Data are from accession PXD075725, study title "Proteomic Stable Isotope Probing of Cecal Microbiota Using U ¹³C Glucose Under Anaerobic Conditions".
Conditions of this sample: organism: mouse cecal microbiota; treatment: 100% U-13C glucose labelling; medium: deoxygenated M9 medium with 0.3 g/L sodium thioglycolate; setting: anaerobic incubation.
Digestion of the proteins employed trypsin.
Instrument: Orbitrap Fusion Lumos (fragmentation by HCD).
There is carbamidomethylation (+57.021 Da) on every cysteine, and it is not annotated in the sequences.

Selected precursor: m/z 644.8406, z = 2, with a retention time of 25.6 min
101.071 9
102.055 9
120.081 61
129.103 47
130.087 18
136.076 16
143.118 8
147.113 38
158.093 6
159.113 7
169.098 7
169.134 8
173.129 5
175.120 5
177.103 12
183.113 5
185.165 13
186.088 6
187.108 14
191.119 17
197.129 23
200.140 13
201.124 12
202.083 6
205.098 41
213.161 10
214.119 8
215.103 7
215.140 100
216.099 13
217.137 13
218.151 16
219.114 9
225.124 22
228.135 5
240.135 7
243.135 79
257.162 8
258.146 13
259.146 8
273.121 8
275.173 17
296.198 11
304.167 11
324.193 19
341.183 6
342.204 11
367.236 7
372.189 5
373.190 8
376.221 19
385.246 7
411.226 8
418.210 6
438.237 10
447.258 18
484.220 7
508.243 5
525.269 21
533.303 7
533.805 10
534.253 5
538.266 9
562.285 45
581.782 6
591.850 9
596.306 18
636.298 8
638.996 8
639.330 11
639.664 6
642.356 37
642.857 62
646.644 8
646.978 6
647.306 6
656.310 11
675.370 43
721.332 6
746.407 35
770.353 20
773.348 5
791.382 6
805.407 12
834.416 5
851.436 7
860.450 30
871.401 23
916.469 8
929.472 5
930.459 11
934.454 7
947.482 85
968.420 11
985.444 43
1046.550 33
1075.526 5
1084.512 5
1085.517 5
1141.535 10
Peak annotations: 147.11 y1; 275.17 y2; 376.22 y3; 447.26 y4; 562.29 y5; 675.37 y6; 746.41 y7; 860.45 y8; 947.48 y9; 1046.55 y10; 243.14 b2; 342.20 b3; 129.10 y1-H2O; 130.09 y1-NH3; 257.16 y2-H2O; 258.15 y2-NH3; 929.47 y9-H2O; 930.46 y9-NH3; 225.12 b2-H2O; 324.19 b3-H2O; 411.23 b4-H2O; 525.27 b5-H2O; 596.31 b6-H2O; 102.06 a1; 215.14 a2; 158.09 NA-CO internal; 159.11 VS-CO internal; 169.10 VS-H2O internal; 185.17 LV-CO internal; 186.09 NA internal; 187.11 VS internal; 202.08 SN internal; 213.16 LV internal; 273.12 SNA internal; 372.19 VSNA internal; 101.07 imm Q
Shortlist:
1) ELVSNAIDATQK 99%
Mods: none
Matched intensity: 52%
Measured neutral mass: 1287.667 Da
Order not shown by the fragments: E1-L2
Likely co-fragmented peptide: FGVNTNMSYQK, charge 2, m/z 644.80; its peaks: 205.10 b2; 304.17 b3; 418.21 b4; 438.24 y3; 656.31 y5; 770.35 y6; 871.40 y7; 985.44 y8; 1084.51 y9; 1141.54 y10